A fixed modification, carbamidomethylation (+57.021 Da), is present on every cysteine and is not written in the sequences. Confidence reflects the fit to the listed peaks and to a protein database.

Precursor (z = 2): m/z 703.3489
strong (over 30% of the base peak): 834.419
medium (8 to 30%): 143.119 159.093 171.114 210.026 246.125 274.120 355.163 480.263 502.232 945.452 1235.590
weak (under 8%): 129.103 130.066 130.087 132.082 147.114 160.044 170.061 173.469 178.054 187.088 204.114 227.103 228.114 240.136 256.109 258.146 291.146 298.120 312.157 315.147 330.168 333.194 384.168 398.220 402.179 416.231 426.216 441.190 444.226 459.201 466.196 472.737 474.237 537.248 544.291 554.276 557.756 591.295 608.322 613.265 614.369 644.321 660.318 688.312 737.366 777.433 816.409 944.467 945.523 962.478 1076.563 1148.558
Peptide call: GISWQPEQFWK [99%]
Modifications: none
Calculated mass: 1404.6826 Da
Matched intensity: 79%
Bonds covered: 9 of 10
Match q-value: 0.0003
Measured neutral mass: 1404.683 Da
Annotation: 129.10 y1-H2O, 130.09 y1-NH3, 143.12 a2, 147.11 y1, 159.09 immonium W, 171.11 b2, 227.10 internal-PE, 240.14 b3-H2O, 246.13 internal-SW-CO, 256.11 internal-SW-H2O, 258.15 b3, 274.12 internal-SW, 315.15 internal-WQ, 333.19 y2, 355.16 internal-QPE, 384.17 internal-SWQ-H2O, 402.18 internal-SWQ, 416.23 a4, 426.22 b4-H2O, 444.23 b4, 472.74 y7-H2O 2+, 480.26 y3, 502.23 internal-PEQF, 554.28 b5-H2O, 591.30 y4-NH3, 608.32 y4, 688.31 internal-PEQFW, 737.37 y5, 816.41 y6-H2O, 834.42 y6, 944.47 y7-H2O, 945.45 y7-NH3, 962.48 y7, 1148.56 y8, 1235.59 y9

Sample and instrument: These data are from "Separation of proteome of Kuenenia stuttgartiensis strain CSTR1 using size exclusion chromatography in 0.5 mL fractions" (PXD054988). Species of origin: Candidatus Kuenenia stuttgartensis. Conditions of this sample: run type: fraction series; strain: CSTR1; material: cell extract; extract: size exclusion fraction F4 (0.5 mL); fraction: F4. The proteins underwent trypsin digestion. MS/MS on Orbitrap Fusion, fragmentation by HCD.